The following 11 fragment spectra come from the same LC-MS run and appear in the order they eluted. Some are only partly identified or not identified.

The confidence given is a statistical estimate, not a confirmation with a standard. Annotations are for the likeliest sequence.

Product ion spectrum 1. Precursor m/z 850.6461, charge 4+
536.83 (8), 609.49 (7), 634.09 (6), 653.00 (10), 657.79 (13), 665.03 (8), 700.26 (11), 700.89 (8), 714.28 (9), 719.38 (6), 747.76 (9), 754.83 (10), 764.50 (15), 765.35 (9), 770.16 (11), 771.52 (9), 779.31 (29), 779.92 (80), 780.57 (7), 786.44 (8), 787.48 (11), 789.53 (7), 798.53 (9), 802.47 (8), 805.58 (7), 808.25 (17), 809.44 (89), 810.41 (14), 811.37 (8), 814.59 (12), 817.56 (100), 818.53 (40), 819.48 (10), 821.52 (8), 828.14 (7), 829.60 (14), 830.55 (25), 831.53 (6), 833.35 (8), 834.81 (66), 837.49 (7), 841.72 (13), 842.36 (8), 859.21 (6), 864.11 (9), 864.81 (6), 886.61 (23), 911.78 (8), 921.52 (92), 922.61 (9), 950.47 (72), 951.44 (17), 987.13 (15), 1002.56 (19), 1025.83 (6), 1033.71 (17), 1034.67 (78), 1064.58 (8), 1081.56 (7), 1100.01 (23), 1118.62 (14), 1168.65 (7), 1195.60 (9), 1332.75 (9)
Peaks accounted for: 657.79 y(18)^3+ or b(10)-18^2+, 714.28 y(13)^2+, 779.92 y(14)^2+, 798.53 y(22)^3+, 809.44 b(5), 810.41 b(5) isotope, 814.59 b(13)^2+, 817.56 b(20)^3+, 837.49 y(15)^2+, 864.11 b(14)^2+, 921.52 b(15)^2+, 950.47 y(9), 951.44 y(9) isotope, 987.13 b(16)^2+, 1034.67 y(19)^2+, 1064.58 y(10), 1100.01 b(18)^2+, 1168.65 b(19)^2+, 1195.60 b(9), 1332.75 b(10)
Peptide matches: {"[TMT6plex]-STEFDPTTSHPVVVDMPEHNPGQM[Oxidation]GGTMR": "55%", "[TMT6plex]-STEFDPTTSHPVVVDMPEHNPGQMGGTM[Oxidation]R": "45%"}
The peaks do not settle the modification site.
Source protein: CTP synthase 1 (CTPS1, P17812)

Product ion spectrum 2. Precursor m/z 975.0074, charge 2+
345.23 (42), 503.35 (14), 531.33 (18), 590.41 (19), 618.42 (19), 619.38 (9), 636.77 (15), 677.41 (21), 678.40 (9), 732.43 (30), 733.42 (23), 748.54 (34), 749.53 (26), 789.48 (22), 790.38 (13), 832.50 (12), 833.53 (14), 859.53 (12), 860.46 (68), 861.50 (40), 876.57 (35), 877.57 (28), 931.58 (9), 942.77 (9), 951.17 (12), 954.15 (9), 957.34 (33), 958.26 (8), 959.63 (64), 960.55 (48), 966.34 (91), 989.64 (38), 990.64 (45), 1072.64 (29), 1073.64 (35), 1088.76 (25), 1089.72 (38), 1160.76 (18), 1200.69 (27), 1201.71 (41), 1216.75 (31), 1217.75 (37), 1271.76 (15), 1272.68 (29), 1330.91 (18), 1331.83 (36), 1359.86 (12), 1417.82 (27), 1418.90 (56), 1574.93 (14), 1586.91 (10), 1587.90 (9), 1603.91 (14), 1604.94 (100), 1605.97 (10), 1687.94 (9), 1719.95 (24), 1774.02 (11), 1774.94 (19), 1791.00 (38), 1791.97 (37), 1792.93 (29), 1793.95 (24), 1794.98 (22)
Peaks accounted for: 345.23 b(1), 503.35 y(4) or a(2), 531.33 b(2), 590.41 y(5) or a(3), 618.42 b(3), 619.38 b(3) isotope, 677.41 y(6), 678.40 y(6) isotope, 733.42 b(4), 748.54 y(7), 833.53 a(6), 859.53 y(8)-17, 876.57 y(8), 966.34 prec-18^2+, 989.64 y(9), 1073.64 b(8), 1088.76 y(10), 1201.71 b(9), 1216.75 y(12), 1272.68 b(10), 1331.83 y(13), 1359.86 b(11), 1418.90 y(14), 1574.93 b(13), 1586.91 y(15)-18, 1604.94 y(15), 1605.97 y(15) isotope, 1687.94 b(14), 1774.94 b(15)
Peptide matches: {"[TMT6plex]-DWSN[Deamidated]GAVLQASSQLSR": "55%", "[TMT6plex]-DWSNGAVLQ[Deamidated]ASSQLSR": "35%"}
Source protein: Transcriptional repressor p66-alpha (GATAD2A, Q86YP4)

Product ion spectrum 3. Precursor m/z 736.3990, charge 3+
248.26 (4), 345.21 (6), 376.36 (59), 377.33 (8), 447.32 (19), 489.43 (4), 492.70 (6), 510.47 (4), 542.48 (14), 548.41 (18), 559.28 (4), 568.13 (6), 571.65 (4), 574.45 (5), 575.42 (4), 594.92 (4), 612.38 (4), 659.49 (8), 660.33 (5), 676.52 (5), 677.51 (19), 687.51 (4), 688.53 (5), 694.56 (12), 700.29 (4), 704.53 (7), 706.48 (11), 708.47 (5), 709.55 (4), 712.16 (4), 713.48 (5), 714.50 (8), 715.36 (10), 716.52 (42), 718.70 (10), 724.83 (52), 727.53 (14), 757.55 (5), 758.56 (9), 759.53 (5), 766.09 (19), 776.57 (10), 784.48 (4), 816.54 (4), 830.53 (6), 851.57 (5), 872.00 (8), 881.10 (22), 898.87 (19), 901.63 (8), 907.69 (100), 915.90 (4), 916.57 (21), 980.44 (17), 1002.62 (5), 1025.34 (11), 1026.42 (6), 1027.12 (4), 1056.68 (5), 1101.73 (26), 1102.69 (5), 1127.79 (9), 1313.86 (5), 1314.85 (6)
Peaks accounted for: 345.21 b(1), 376.36 y(1), 377.33 y(1) isotope, 447.32 y(2), 510.47 y(7)^2+, 542.48 b(8)-18^2+, 548.41 y(3), 659.49 y(4)-18, 677.51 y(4), 716.52 b(11)^2+, 758.56 y(5)-18, 766.09 b(12)^2+, 776.57 y(5), 830.53 b(13)^2+, 872.00 b(14)-18^2+, 881.10 b(14)^2+, 901.63 b(6), 907.69 b(15)-18^2+, 916.57 b(15)^2+, 1101.73 b(8), 1102.69 b(8) isotope
Peptide matches: {"[TMT6plex]-DIQDSLTVSNEVQ[Deamidated]TAK[TMT6plex]": "98%"}
Modified residues: a TMT 6/10/11-plex tag on the N-terminus, deamidation on Q13 and a TMT 6/10/11-plex tag on K16
Calculated mass: 2206.1735 Da
Source protein: F-actin-capping protein subunit alpha-2 (CAPZA2, P47755)

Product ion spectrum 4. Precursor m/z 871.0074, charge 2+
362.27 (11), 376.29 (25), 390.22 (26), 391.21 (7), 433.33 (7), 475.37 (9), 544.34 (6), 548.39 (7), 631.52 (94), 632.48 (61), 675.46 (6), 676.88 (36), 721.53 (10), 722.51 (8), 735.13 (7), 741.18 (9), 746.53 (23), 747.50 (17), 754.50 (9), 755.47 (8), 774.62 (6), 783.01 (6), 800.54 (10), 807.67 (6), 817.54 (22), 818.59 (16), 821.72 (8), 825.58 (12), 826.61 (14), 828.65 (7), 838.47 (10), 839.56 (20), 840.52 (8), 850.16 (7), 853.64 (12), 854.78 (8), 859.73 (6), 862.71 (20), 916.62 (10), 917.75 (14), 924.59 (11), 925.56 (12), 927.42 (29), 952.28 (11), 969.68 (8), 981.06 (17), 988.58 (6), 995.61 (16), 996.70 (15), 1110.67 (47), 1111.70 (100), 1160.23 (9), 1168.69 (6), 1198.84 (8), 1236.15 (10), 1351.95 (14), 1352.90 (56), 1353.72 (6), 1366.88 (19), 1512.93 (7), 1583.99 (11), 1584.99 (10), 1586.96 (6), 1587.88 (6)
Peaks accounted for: 362.27 a(1), 376.29 y(1), 390.22 b(1), 391.21 b(1) isotope, 475.37 y(2), 544.34 b(3), 631.52 y(4), 676.88 y(12)^2+, 746.53 y(5), 754.50 b(5), 800.54 y(6)-17, 817.54 y(6), 825.58 b(6), 916.62 y(7), 924.59 b(7), 969.68 y(8)-18, 995.61 b(8), 1110.67 b(9), 1351.95 y(12)
Peptide matches: {"[TMT6plex]-C[Carbamidomethyl]PGPLAVAN[Deamidated]GVVK[TMT6plex]": "99%"}
Modified residues: a TMT 6/10/11-plex tag on the N-terminus, carbamidomethylation on C1, deamidation on N9 and a TMT 6/10/11-plex tag on K13
Calculated mass: 1740.0010 Da
Source protein: SEC23-interacting protein (SEC23IP, Q9Y6Y8)

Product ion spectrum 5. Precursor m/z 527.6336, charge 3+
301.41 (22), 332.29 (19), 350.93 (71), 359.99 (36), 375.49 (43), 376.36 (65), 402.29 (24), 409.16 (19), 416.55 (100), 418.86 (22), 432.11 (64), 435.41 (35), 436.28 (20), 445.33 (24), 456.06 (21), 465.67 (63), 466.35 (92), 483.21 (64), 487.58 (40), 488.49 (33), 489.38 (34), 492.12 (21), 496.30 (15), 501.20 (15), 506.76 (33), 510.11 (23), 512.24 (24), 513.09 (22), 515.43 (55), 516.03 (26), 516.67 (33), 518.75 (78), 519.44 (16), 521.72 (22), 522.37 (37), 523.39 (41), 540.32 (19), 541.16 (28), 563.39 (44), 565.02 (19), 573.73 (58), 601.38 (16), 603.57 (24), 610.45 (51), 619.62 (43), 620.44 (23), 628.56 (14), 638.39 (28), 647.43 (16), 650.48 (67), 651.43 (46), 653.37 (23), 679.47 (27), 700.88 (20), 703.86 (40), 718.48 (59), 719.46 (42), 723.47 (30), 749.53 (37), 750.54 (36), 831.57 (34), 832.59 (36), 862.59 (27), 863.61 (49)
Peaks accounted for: 375.49 y(6)^2+, 416.55 b(5)^2+, 432.11 y(7)^2+, 435.41 y(3), 521.72 prec-18^3+, 522.37 y(4), 573.73 b(8)^2+, 601.38 b(3)-18, 650.48 y(5), 718.48 b(4), 749.53 y(6), 831.57 b(5), 862.59 y(7)
Peptide matches: {"[TMT6plex]-C[Carbamidomethyl]QTVIVQSFLR picked at isotope +1": "98%"}
Modified residues: a TMT 6/10/11-plex tag on the N-terminus and carbamidomethylation on C1
Calculated mass: 1578.8755 Da
Source protein: PCI domain-containing protein 2 (PCID2, Q5JVF3)

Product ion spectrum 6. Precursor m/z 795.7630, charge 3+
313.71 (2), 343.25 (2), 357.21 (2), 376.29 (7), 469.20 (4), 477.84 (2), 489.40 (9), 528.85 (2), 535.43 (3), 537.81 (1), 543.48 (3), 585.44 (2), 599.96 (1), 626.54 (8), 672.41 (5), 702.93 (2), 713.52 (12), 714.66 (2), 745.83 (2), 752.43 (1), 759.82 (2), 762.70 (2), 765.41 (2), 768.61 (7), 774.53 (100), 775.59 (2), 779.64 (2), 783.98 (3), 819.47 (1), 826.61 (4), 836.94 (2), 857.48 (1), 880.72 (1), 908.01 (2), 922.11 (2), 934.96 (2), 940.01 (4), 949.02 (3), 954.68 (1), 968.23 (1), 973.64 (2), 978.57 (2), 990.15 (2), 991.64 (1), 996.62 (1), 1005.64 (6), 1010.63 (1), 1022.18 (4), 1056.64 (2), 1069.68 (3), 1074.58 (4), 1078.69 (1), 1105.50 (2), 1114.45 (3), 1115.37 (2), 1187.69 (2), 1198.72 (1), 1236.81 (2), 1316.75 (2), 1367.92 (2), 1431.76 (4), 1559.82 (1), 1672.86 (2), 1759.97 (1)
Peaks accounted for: 343.25 b(1), 376.29 y(1), 489.40 y(2), 535.43 y(7)^2+, 543.48 b(3), 585.44 b(9)-18^2+, 626.54 y(3), 672.41 b(4), 713.52 y(4), 714.66 y(4) isotope, 783.98 y(12)^2+, 826.61 y(5), 836.94 b(13)^2+, 940.01 b(15)-18^2+, 949.02 b(15)^2+, 1005.64 b(16)^2+, 1022.18 y(16)^2+, 1056.64 b(8)-18, 1069.68 y(7), 1074.58 b(8), 1187.69 b(9), 1198.72 y(8), 1316.75 b(10), 1431.76 b(11), 1559.82 b(12), 1672.86 b(13), 1759.97 b(14)
Peptide matches: {"[TMT6plex]-ISIEM[Oxidation]N[Ammonia-loss]GTLEDQLSHLK[TMT6plex]": "70%"}

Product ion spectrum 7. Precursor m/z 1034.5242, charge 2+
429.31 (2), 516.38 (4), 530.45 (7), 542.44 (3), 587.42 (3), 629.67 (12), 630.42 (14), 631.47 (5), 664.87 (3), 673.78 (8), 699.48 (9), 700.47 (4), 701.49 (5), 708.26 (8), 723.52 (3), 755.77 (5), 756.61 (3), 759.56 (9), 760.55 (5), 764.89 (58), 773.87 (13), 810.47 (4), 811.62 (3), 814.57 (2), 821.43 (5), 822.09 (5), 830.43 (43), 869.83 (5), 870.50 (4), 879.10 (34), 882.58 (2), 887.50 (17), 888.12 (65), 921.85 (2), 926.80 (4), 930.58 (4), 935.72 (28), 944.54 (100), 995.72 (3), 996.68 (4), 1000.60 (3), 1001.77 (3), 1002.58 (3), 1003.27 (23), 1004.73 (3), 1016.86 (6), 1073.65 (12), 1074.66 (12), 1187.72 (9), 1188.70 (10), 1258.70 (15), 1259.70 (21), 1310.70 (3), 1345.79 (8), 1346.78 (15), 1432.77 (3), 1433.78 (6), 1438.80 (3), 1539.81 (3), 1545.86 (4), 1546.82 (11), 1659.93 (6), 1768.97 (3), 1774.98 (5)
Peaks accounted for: 530.45 b(4), 631.47 b(5), 723.52 y(6), 759.56 b(6), 760.55 b(6) isotope, 810.47 y(7), 811.62 y(7) isotope, 870.50 b(7)-17, 887.50 b(7), 995.72 y(9), 1002.58 b(8), 1073.65 b(9), 1187.72 b(10), 1258.70 b(11), 1345.79 b(12), 1432.77 b(13), 1545.86 b(14)
Peptide matches: {"[TMT6plex]-ATGATQQDANASSLLDIY": "90%"}
Modified residues: a TMT 6/10/11-plex tag on the N-terminus
Calculated mass: 2067.0323 Da
Source protein: Nucleolar and coiled-body phosphoprotein 1 (NOLC1, Q14978)

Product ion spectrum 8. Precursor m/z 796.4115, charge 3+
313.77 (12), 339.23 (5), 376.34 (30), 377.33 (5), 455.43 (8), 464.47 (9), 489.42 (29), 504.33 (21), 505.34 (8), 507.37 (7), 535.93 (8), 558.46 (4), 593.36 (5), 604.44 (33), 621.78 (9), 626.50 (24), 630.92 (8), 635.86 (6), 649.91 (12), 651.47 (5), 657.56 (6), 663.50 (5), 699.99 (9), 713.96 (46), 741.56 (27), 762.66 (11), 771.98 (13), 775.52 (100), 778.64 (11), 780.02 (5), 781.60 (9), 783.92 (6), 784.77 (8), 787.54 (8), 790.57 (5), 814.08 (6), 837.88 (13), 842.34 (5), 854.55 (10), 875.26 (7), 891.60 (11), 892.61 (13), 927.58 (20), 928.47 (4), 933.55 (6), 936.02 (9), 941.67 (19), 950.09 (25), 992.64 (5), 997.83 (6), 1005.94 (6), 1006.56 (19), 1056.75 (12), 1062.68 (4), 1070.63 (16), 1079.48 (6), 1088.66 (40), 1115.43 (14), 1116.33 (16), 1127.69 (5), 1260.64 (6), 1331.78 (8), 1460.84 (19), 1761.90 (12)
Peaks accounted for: 313.77 y(3)^2+, 376.34 y(1), 377.33 b(1), 464.47 y(5)^2+, 489.42 y(2), 604.44 b(4), 626.50 y(3), 630.92 b(10)^2+, 657.56 b(11)-18^2+, 741.56 y(4), 790.57 b(5), 891.60 b(6), 892.61 y(13)^2+, 927.58 y(5), 928.47 y(5) isotope, 950.09 b(15)^2+, 1005.94 y(16)^2+, 1056.75 y(6), 1127.69 y(7), 1260.64 b(10), 1331.78 b(11), 1460.84 b(12), 1761.90 b(14)
Peptide matches: {"[TMT6plex]-FGAVWTGD[Dehydrated]NTAEWDHLK[TMT6plex]": "45%", "[TMT6plex]-FGAVWTGDNT[Dehydrated]AEWDHLK[TMT6plex]": "35%", "[TMT6plex]-FGAVWT[Dehydrated]GDNTAEWDHLK[TMT6plex]": "5%"}
The peaks do not settle the modification site.
Source protein: Neutral alpha-glucosidase AB (GANAB, Q14697)

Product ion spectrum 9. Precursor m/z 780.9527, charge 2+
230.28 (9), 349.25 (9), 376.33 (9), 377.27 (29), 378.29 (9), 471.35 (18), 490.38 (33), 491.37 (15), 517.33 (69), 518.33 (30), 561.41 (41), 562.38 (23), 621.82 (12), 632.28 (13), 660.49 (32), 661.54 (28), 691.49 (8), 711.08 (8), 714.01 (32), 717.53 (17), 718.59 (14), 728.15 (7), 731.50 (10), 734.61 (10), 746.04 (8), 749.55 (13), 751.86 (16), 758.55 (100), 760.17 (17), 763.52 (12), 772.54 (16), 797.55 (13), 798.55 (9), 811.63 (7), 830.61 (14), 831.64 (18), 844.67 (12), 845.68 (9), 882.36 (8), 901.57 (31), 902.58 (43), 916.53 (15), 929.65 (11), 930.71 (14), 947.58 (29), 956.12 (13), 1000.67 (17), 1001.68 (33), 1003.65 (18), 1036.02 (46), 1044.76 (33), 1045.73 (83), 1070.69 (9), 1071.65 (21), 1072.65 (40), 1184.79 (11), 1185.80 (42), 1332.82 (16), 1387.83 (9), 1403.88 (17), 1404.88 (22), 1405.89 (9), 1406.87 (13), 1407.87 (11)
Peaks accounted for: 349.25 a(1), 377.27 b(1), 378.29 b(1) isotope, 490.38 b(2), 491.37 b(2) isotope, 517.33 y(4), 518.33 y(4) isotope, 561.41 b(3), 632.28 y(5), 660.49 b(4), 717.53 b(5), 731.50 y(6), 830.61 b(6), 901.57 y(8), 929.65 b(7), 1000.67 y(9), 1044.76 b(8), 1071.65 y(10), 1184.79 y(11)
Peptide matches: {"[TMT6plex]-FLAVGLVDNT[Formyl]VR": "85%"}
Modified residues: a TMT 6/10/11-plex tag on the N-terminus and formylation on T10
Calculated mass: 1559.8874 Da
Source protein: Splicing factor 3B subunit 3 (SF3B3, Q15393)

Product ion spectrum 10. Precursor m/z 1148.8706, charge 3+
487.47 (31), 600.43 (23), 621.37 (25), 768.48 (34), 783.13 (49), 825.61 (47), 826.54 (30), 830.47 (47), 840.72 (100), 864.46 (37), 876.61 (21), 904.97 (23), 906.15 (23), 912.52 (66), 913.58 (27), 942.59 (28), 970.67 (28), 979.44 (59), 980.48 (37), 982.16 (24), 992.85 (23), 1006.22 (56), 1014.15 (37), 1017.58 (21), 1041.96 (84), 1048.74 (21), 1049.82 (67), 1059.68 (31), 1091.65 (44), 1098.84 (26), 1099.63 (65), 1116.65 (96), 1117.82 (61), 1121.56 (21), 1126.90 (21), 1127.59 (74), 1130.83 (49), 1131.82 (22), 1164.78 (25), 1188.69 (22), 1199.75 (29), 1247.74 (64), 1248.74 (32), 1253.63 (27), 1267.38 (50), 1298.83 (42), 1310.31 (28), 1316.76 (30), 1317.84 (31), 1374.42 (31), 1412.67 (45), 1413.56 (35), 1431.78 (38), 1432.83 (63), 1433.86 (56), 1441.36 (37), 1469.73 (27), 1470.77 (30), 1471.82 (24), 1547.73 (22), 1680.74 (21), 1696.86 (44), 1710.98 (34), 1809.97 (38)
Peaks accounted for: no assignments
Peptide matches: unknown

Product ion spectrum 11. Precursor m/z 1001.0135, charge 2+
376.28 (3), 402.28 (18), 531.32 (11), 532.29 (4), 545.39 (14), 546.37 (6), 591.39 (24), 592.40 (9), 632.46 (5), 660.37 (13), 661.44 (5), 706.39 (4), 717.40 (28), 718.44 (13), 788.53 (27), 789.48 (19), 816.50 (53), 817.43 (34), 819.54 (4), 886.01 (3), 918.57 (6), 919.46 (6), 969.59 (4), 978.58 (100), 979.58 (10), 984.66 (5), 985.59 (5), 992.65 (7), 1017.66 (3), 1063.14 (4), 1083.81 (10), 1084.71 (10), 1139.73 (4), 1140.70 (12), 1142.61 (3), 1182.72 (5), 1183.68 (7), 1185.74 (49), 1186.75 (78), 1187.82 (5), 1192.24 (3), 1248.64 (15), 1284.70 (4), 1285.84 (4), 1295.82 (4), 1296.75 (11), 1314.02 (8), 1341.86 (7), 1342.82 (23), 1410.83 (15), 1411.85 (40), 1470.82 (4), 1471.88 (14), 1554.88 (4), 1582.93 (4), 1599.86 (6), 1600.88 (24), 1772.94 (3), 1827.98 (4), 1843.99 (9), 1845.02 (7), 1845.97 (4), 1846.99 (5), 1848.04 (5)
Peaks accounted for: 402.28 b(2), 531.32 b(3), 532.29 b(3) isotope, 591.39 y(5), 592.40 y(5) isotope, 632.46 a(4), 660.37 b(4), 661.44 b(4) isotope, 706.39 y(6), 717.40 b(5), 718.44 b(5) isotope, 788.53 a(6), 816.50 b(6), 817.43 b(6) isotope, 819.54 y(7), 918.57 y(8), 984.66 b(8), 1017.66 y(9), 1083.81 b(9), 1182.72 b(10), 1185.74 y(11), 1284.70 y(12), 1295.82 b(11), 1341.86 y(13), 1410.83 b(12), 1470.82 y(14), 1582.93 y(15)-17, 1599.86 y(15)
Peptide matches: {"[TMT6plex]-GDEEGVPAVVIDMS[Formyl]GLR": "80%"}

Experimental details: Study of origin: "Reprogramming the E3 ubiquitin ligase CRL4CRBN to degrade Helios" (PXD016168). Taxonomy: Homo sapiens. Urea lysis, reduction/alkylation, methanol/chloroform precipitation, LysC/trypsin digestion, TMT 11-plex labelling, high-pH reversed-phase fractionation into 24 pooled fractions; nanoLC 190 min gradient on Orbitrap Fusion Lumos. Sample conditions: run type: fraction series; strain: Jurkat; material: cells; health: T-cell acute lymphoblastic leukemia cell line; time: 4 hours; tmt channels: vehicle (DMSO) x3, ALV1 1 µM, ALV2 1 µM; fraction: 17. The protein sample was treated with trypsin for digestion. How were the spectra acquired? On Orbitrap Fusion Lumos, using CID. Fragment masses are of low resolution, good to about 0.5 m/z.